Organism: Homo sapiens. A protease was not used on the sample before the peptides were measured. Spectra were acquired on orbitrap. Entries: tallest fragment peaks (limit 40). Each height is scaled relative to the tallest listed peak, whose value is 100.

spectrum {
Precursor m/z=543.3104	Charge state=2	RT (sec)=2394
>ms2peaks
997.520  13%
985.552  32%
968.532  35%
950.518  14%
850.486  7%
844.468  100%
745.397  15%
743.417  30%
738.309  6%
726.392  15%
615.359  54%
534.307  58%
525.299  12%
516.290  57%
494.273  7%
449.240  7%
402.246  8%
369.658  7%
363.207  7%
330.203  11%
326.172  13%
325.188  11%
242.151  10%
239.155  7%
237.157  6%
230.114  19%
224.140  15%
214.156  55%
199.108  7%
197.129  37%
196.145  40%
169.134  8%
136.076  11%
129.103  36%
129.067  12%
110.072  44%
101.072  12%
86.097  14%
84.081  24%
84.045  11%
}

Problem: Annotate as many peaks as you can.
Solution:
402.246: y3
516.290: y4
615.359: y5
743.417: y6
844.468: y7
242.151: b2
968.532: b8
726.392: y6-NH3
224.140: b2-H2O
325.188: b3-H2O
326.172: b3-NH3
950.518: b8-H2O
101.072: a1
214.156: a2
534.307: precursor-H2O++
230.114: int. TQ
84.045: Q-NH3 immonium
86.097: L/I immonium

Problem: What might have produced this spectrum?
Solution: QITQVNQRV - 0.99

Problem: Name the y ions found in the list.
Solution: y3, y4, y5, y6 and y7.